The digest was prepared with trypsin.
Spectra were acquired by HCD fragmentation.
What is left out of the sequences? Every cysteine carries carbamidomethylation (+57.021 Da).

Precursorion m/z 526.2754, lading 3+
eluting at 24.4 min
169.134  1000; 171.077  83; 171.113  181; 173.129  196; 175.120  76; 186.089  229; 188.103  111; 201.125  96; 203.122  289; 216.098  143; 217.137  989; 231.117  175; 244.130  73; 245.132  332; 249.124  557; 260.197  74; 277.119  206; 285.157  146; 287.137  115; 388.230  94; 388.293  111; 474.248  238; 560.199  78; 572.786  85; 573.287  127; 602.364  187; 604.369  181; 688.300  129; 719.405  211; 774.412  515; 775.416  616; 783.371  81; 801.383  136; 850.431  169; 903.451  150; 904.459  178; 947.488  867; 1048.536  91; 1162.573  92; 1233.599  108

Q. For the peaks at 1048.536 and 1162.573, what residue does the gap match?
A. Measured gap 114.037 versus residue mass 114.043: a match to asparagine (N).

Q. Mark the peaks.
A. y2+ = 260.197, y3+ = 388.293, y5+ = 604.369, y7+ = 850.431, y8+ = 947.488, y8++ = 474.248, y9+ = 1048.536, y10+ = 1162.573, b2+ = 245.132, y10-H2O++ = 572.786, a2+ = 217.137, internal VAN = 285.157, internal ANT = 287.137, internal PMDTD = 560.199, internal PMDTDK = 688.300

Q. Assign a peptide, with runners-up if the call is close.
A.
#1 IMVANTPMDTDKIK (confidence 99%)
Likely also present: FEGDTLVNR, 2+, precursor 525.77. Ions: y1+ = 175.120, b2+ = 277.119, y3+ = 388.230, y5+ = 602.364, y7+ = 774.412, y8+ = 903.451